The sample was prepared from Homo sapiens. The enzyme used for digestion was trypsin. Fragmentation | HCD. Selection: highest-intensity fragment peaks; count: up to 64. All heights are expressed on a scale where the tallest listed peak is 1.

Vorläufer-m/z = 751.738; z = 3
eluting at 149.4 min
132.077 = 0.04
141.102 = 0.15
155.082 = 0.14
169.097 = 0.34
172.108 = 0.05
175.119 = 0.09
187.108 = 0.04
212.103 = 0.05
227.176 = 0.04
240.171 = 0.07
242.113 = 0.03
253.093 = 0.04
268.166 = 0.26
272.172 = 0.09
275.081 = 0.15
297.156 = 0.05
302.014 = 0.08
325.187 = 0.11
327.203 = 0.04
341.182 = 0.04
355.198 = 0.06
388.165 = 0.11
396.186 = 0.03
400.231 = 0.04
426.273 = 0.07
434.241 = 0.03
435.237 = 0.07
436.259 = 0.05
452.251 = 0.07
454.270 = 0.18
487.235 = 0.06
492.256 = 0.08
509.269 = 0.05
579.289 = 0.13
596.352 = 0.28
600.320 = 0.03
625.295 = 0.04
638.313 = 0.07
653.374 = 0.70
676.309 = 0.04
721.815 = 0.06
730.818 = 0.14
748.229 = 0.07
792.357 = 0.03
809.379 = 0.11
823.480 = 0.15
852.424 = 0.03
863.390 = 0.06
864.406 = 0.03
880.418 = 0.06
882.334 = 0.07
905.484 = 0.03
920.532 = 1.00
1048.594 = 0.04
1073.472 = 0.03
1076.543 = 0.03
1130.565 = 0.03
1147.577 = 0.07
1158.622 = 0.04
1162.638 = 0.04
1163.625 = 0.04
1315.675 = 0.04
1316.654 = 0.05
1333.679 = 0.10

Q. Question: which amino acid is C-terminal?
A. The residue is arginine (R).

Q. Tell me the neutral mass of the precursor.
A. The m/z less the proton mass (1.00728), all multiplied by 3, is 2252.192 Da.

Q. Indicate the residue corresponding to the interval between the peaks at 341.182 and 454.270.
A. The observed gap, 113.088, agrees with the residue mass of leucine or isoleucine (L/I), 113.084.

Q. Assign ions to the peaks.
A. y1 +R = 175.12; y2 +P = 272.17; y3 +Q = 400.23; y5 +PV = 596.35; y6 +G = 653.37; y8 +AV = 823.48; y9 +P = 920.53; y11 +GA = 1048.59; y12 +N = 1162.64; b2 +VS = 187.11; b4 +PG = 341.18; b5 +L = 454.27; b14 = 1333.68; b2-H2O = 169.10; b5-H2O = 436.26; b14-H2O = 1315.68; b14-NH3 = 1316.65; a5 = 426.27; internal-PG = 155.08; internal-PN = 212.10; internal-SPG = 242.11; internal-PGL = 268.17; internal-GAPA = 297.16; internal-PNL = 325.19; internal-SPGL = 355.20; internal-PSPN = 396.19; internal-PGLPS = 452.25; internal-PSPNL = 509.27; internal-PNLENG = 625.30; internal-PSPNLE = 638.31

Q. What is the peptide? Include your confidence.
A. VSPGLPSPNLENGAPAVGPVQPR [99%]

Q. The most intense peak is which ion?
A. The ion y9 accounts for m/z 920.532: the last 9 residues (PAVGPVQPR), charge 1+.